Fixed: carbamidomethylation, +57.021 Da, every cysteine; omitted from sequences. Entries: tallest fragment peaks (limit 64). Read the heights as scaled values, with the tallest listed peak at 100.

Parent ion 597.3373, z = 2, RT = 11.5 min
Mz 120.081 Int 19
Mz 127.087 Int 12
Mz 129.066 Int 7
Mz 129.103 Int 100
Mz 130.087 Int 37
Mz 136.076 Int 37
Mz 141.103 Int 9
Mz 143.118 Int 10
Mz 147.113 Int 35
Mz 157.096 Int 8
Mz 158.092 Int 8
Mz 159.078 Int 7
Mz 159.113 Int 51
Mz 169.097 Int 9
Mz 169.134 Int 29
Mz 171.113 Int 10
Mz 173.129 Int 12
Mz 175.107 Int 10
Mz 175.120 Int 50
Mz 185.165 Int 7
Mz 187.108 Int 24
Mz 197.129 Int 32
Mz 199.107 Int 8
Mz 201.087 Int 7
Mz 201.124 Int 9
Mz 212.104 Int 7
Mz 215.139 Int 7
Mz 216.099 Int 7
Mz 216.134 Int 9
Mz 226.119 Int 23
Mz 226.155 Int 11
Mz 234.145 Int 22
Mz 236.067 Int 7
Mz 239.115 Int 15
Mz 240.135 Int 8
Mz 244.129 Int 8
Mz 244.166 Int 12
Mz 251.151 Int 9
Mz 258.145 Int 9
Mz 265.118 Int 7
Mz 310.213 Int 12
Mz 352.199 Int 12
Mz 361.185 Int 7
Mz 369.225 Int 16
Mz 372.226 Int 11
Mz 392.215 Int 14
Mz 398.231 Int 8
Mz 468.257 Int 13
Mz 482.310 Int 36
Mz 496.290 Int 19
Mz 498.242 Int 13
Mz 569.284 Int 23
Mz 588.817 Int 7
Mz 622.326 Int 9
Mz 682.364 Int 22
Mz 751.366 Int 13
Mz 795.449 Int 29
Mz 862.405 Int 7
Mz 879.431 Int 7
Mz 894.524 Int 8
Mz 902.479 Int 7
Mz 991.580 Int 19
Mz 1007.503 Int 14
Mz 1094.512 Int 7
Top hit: TTPVLLAHGER
Estimated confidence: high, 99%
Modified residues: none
Theoretical neutral mass: 1192.6564 Da
Error: +3.0 ppm
Explained intensity: 22%
Bonds covered: 8 of 10
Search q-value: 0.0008
From protein: 26S proteasome non-ATPase regulatory subunit 2 (PSMD2, Q13200)
Organism: Homo sapiens
Neutral mass: 1192.660 Da
Annotated peaks: 175.120: y1, 795.449: y7, 569.284: y5, 682.364: y6, 991.580: y9, 496.290: y9^2, 498.242: y4, 310.213: int. PVL, 175.107: a2, 894.524: y8, 398.231: y7^2, 158.092: y1-NH3, 588.817: precursor-NH3^2, 361.185: y3

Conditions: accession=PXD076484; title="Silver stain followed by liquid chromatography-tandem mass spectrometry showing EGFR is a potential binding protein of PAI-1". The specimen is from Homo sapiens. Experimental condition: strain: Panc-1; material: pancreatic ductal adenocarcinoma cells; treatment: pull-down with bait Flag-PAI-1; extract: anti-Flag immunoprecipitate. Protease for the digest: trypsin. Spectra from Q Exactive Plus, fragmentation method HCD.